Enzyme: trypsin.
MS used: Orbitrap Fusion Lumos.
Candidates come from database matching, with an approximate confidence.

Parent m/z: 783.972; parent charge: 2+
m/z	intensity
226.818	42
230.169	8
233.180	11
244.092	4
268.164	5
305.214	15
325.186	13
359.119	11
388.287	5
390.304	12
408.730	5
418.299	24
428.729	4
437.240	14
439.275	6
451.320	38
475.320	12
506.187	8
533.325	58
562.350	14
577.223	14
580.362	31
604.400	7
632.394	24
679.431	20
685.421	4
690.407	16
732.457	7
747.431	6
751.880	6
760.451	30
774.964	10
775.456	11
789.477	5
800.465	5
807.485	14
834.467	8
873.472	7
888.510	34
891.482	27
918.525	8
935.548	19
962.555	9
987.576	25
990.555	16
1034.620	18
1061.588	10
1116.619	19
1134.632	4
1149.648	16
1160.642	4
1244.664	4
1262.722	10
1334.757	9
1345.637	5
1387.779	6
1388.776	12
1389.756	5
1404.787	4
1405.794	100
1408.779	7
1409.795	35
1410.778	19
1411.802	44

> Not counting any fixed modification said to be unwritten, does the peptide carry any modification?
Yes, list a TMTpro tag on the N-terminus and a TMTpro tag on K8.

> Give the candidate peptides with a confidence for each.
(+304.21)-IDVQQVEK(+304.21) [99%]

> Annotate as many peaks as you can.
305.214 (intact tag), 390.304 (a(1)), 418.299 (b(1)), 451.320 (y(1)), 533.325 (b(2)), 562.350 (y(2)-18), 580.362 (y(2)), 604.400 (a(3)), 632.394 (b(3)), 679.431 (y(3)), 732.457 (a(4)), 760.451 (b(4)), 774.964 (precursor-18^2+), 775.456 (precursor-17^2+), 789.477 (y(4)-18), 807.485 (y(4)), 888.510 (b(5)), 918.525 (y(5)-17), 935.548 (y(5)), 987.576 (b(6)), 1034.620 (y(6)), 1116.619 (b(7)), 1149.648 (y(7))

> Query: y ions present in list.
y1, y2, y3, y4, y5, y6 and y7.

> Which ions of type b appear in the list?
b1, b2, b3, b4, b5, b6 and b7.